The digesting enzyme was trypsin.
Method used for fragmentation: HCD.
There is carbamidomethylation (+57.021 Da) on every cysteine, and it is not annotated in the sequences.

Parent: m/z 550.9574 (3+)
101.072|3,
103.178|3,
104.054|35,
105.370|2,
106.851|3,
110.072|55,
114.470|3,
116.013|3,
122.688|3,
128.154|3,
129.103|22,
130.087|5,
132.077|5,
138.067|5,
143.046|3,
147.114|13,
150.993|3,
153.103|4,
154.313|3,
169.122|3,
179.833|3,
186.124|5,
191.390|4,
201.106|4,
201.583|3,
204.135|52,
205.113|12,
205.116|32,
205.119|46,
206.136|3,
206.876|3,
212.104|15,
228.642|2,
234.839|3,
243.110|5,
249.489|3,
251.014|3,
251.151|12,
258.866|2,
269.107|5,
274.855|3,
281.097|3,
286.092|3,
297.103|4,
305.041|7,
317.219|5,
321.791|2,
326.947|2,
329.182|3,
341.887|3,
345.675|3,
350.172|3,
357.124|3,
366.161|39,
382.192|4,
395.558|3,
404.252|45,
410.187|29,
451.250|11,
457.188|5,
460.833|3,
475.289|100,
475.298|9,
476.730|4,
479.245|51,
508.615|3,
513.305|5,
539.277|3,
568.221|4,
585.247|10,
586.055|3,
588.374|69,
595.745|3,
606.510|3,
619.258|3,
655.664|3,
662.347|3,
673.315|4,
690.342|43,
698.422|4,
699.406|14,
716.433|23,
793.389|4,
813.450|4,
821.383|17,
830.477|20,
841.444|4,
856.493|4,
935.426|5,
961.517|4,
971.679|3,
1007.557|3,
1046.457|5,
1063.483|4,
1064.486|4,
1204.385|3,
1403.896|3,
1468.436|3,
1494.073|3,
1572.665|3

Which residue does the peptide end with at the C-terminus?
That is lysine (K).

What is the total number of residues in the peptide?
Length: 15 residues.

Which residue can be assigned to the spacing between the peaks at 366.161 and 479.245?
Taking the difference yields 113.084, in agreement with leucine or isoleucine (L/I), residue mass 113.084.

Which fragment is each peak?
Q immonium = 101.072, M immonium = 104.054, H immonium = 110.072, y1-H2O = 129.103, y1-NH3 = 130.087, y1 = 147.114, y2-H2O = 186.124, a2 = 201.106, y2 = 204.135, internal PN = 212.104, internal NQ = 243.110, internal HL = 251.151, internal MH = 269.107, y3 = 317.219, internal ASLG = 329.182, b6++ = 345.675, b3 = 366.161, internal MHL = 382.192, y4 = 404.252, a4 = 451.250, internal PNMN = 457.188, y5 = 475.289, b4 = 479.245, internal PNMNQ = 585.247, y6 = 588.374, a6 = 662.347, b6-NH3 = 673.315, b6 = 690.342, y7-H2O = 698.422, y7-NH3 = 699.406, y7 = 716.433, a7 = 793.389, y8-NH3 = 813.450, b7 = 821.383, y8 = 830.477, b8 = 935.426, y9 = 961.517, b9-NH3 = 1046.457, b9 = 1063.483, b9 13C = 1064.486

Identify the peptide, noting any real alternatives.
PMHLPNMNQLASLGK - 99%

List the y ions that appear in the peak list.
y1, y2, y3, y4, y5, y6, y7, y8 and y9.

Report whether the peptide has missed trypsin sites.
No missed cleavages.

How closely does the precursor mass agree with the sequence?
The mass error is +7.4 ppm, as the calculated m/z is 550.9533.